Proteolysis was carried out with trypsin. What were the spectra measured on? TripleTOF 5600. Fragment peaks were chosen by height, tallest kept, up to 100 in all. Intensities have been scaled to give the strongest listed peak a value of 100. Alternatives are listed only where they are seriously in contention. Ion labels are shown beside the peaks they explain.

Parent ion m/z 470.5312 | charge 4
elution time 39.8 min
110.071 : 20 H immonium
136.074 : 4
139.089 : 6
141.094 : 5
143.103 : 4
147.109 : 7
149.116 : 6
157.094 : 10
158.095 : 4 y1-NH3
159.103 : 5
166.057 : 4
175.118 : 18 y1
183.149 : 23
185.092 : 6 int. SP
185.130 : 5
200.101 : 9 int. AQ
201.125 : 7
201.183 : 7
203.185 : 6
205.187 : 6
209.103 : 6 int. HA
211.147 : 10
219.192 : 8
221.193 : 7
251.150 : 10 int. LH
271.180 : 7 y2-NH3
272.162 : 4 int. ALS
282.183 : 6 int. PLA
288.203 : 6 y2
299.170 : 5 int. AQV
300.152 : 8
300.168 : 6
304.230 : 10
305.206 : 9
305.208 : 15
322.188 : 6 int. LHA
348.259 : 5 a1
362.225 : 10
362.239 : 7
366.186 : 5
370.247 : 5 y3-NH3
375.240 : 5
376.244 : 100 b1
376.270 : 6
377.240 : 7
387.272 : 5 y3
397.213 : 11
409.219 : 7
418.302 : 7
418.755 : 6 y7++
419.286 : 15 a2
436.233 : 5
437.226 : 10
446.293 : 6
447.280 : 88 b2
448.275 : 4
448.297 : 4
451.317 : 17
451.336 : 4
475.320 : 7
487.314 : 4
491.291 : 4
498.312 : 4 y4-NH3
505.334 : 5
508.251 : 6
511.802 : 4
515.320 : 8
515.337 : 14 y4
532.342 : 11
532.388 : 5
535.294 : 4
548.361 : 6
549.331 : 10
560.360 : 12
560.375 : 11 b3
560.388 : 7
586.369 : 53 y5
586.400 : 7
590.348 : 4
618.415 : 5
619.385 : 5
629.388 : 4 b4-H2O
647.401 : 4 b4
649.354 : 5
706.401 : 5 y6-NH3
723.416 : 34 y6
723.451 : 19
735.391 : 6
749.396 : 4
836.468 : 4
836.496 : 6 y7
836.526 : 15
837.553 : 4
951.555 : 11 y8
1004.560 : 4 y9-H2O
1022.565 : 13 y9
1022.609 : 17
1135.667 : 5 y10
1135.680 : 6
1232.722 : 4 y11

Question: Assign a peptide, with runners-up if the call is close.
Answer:
1. [iTRAQ8plex]-AALSPLADLHAQVLR | very high

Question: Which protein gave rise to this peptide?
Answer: Hemoglobin subunit alpha (GLNE1, M3WAU3), residues 78 to 92.

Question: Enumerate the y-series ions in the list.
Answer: y1, y2, y3, y4, y5, y6, y7, y8, y9, y10 and y11.

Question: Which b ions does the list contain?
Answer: b1, b2, b3 and b4.

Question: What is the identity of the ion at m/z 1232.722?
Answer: The ion observed at m/z 1232.722 is y11. It represents the last 11 residues (PLADLHAQVLR), charge 1+.